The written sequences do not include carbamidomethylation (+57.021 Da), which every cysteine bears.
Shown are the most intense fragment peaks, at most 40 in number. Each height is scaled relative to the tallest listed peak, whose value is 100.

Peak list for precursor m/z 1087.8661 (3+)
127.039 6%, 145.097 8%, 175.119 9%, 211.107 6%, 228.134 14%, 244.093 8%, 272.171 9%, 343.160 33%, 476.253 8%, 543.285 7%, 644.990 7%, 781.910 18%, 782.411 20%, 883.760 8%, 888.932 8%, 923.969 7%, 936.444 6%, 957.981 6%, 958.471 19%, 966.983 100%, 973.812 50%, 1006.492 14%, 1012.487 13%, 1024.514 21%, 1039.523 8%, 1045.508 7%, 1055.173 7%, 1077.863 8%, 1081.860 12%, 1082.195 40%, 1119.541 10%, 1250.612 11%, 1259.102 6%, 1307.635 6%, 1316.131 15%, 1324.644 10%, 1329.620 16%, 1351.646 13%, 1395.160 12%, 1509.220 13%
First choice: VQDLSAGGQGSLTDSGPERRPEGPGAQAPSSPR
How sure: probable
Formula: C133H217N45O51; Monoisotopic mass: 3260.5770 Da; Share of listed intensity explained: 81%; From protein: Alpha-taxilin (TXLNA, P40222); Protein positions: 485-517; Organism: Homo sapiens; Precursor neutral mass: 3260.576 Da; Order not shown by the fragments: V1-Q2, L4-D14, S15-E18, P21-E22, G23-Q27, A28-S31
Peak assignments:
127.039 6% [unassigned], 145.097 8% [unassigned], 175.119 9% [y1], 211.107 6% [b2-NH3], 228.134 14% [b2], 244.093 8% [int. QD], 272.171 9% [y2], 343.160 33% [b3], 476.253 8% [unassigned], 543.285 7% [unassigned], 644.990 7% [unassigned], 781.910 18% [y15(2+)], 782.411 20% [y15(2+)+i], 883.760 8% [unassigned], 888.932 8% [unassigned], 923.969 7% [unassigned], 936.444 6% [unassigned], 957.981 6% [y19-H2O(2+)], 958.471 19% [y19-NH3(2+)], 966.983 100% [y19(2+)], 973.812 50% [y30(3+)], 1006.492 14% [b20(2+)], 1012.487 13% [unassigned], 1024.514 21% [y11], 1039.523 8% [unassigned], 1045.508 7% [unassigned], 1055.173 7% [unassigned], 1077.863 8% [unassigned], 1081.860 12% [p-H2O(3+)], 1082.195 40% [p-NH3(3+)], 1119.541 10% [b22(2+)], 1250.612 11% [y13], 1259.102 6% [y25-NH3(2+)], 1307.635 6% [unassigned], 1316.131 15% [b27-NH3(2+)], 1324.644 10% [b27(2+)], 1329.620 16% [b14], 1351.646 13% [b28-NH3(2+)], 1395.160 12% [y29-NH3(2+)], 1509.220 13% [y31-NH3(2+)]

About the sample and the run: The biological source of the sample is Homo sapiens. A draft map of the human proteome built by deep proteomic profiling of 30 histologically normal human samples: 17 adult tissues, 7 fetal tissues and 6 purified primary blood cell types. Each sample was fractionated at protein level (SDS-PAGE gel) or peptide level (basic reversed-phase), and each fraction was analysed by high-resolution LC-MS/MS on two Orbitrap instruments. Sample conditions: clinical group: histologically normal; time: fetal; material: testis; extract: basic reversed-phase peptide fractionation; method: basic reversed-phase fractionation, LTQ Orbitrap Elite; fraction: 27. The digest was prepared with trypsin. The peptide ions were fragmented by HCD.